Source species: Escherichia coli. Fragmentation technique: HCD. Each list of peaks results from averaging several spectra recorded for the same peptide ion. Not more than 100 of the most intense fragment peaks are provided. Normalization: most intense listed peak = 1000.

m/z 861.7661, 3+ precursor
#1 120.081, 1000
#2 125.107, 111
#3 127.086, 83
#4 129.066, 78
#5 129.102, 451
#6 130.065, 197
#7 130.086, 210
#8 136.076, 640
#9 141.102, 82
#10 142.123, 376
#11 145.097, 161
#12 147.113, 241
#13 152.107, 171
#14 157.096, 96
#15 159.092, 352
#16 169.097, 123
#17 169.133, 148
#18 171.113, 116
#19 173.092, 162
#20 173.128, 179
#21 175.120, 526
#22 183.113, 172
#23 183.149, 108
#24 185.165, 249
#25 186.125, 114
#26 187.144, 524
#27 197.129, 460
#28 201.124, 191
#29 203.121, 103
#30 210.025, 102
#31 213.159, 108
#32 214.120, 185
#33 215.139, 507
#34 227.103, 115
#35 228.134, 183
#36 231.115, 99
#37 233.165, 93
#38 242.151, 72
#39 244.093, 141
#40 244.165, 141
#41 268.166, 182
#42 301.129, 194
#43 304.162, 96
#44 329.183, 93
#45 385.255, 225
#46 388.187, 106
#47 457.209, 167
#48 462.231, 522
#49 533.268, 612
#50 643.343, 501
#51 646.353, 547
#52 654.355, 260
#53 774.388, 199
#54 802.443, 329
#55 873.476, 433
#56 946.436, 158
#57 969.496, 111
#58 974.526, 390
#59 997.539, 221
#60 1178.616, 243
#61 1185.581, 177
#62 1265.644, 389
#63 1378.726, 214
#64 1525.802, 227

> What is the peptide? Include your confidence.
* LTADQTQYHFLSGFTAK(fo)LAGTER (prob. 99%)

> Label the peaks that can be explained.
175.120 → y1 +R
304.162 → y2 +E
462.231 → y4 +GT
533.268 → y5 +A
646.353 → y6 +L
802.443 → y7 +K(fo)
873.476 → y8 +A
974.526 → y9 +T
1178.616 → y11 +GF
1265.644 → y12 +S
1378.726 → y13 +L
1525.802 → y14 +F
215.139 → b2 +LT
388.187 → y3-NH3
197.129 → b2-H2O
268.166 → b3-H2O
187.144 → a2
129.066 → internal-AG
145.097 → internal-TA-CO
173.092 → internal-TA
173.128 → internal-LS-CO
183.113 → internal-LS-H2O
201.124 → internal-LS
228.134 → internal-AK(fo)
242.151 → internal-LAG
244.093 → internal-DQ
301.129 → internal-YH
329.183 → internal-TAK(fo)
120.081 → F immonium
136.076 → Y immonium

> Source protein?
Phosphoenolpyruvate carboxykinase (ATP) (pckA, P22259), residues 374 to 396.